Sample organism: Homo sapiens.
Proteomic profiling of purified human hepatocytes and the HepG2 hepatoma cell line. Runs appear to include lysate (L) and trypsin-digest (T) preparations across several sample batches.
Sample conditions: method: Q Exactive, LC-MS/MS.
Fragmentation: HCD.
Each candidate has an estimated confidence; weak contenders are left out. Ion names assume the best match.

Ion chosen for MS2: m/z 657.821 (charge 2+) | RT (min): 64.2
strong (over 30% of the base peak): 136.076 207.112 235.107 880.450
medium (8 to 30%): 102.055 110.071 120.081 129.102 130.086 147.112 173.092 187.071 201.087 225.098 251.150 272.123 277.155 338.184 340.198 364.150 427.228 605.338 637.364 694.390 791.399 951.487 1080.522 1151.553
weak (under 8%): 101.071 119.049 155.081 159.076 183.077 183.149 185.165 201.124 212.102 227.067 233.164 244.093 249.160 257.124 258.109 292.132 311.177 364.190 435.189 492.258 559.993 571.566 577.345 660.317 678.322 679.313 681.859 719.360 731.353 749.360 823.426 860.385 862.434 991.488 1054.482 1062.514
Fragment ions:
- 340.198: y3 +HLA
- 427.228: y4 +S
- 637.364: y6 +PI
- 694.390: y7 +G
- 823.426: y8 +E
- 880.450: y9 +G
- 951.487: y10 +A
- 1080.522: y11 +E
- 1151.553: y12 +A
- 235.107: b2 +YA
- 364.150: b3 +E
- 435.189: b4 +A
- 862.434: y9-H2O
- 1062.514: y11-H2O
- 207.112: a2
- 155.081: GP internal
- 159.076: GE-CO internal
- 173.092: AE-CO internal
- 183.077: AE-H2O internal
- 187.071: GE internal
- 201.087: AE internal
- 201.124: IS internal
- 225.098: SH internal
- 244.093: GEG internal
- 251.150: HL internal
- 258.109: EAG internal
- 272.123: AEA internal
- 338.184: ISH internal
- 102.055: imm E
- 110.071: imm H
- 136.076: imm Y
Peptide matches:
1. YAEAGEGPISHLA [0.99]
PTMs: none
Formula: C58H87N15O20
Monoisotopic mass: 1313.6252 Da
Explained intensity: 78%
Bonds covered: 9 of 12
Species: Homo sapiens
Stretches of unproven order: P8-I9, H11-A13